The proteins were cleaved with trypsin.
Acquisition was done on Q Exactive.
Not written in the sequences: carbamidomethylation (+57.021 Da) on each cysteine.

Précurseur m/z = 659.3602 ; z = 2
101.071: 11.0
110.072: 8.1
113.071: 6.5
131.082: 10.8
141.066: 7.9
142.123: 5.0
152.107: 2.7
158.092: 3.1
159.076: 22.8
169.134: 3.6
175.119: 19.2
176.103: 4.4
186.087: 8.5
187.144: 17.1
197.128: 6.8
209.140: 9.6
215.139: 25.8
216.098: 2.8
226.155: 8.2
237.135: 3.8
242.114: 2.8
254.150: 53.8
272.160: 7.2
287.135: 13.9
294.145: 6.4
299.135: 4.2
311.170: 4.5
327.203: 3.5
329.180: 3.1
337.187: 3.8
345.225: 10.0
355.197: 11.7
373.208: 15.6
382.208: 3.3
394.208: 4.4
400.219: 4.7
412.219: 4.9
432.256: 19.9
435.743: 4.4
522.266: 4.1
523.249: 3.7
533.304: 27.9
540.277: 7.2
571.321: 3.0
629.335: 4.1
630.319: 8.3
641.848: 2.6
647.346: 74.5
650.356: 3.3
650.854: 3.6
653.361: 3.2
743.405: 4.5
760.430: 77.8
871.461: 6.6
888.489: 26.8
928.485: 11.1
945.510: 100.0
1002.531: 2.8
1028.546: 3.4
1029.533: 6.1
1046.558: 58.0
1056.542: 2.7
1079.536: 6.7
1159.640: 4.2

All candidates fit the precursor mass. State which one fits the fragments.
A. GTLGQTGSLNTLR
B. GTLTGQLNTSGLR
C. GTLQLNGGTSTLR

Answer: B
How many b and y ions match? 7 for A, 13 for B and 6 for C.

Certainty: 99%
Annotation:
175.119 → y1
345.225 → y3
432.256 → y4
533.304 → y5
647.346 → y6
760.430 → y7
888.489 → y8
945.510 → y9
1046.558 → y10
1159.640 → y11
159.076 → b2
272.160 → b3
373.208 → b4
158.092 → y1-NH3
629.335 → y6-H2O
630.319 → y6-NH3
743.405 → y7-NH3
871.461 → y8-NH3
435.743 → y8-H2O++
928.485 → y9-NH3
1028.546 → y10-H2O
1029.533 → y10-NH3
571.321 → y11-H2O++
141.066 → b2-H2O
254.150 → b3-H2O
355.197 → b4-H2O
412.219 → b5-H2O
540.277 → b6-H2O
653.361 → b7-H2O
131.082 → a2
650.356 → precursor-H2O++
186.087 → GQ internal
187.144 → TL-CO internal
197.128 → TL-H2O internal
215.139 → TL internal
216.098 → NT internal
287.135 → TGQ internal
311.170 → LNT-H2O internal
329.180 → LNT internal
400.219 → LTGQ internal
101.071 → Q immonium
650.854 → precursor-H2O++ M+1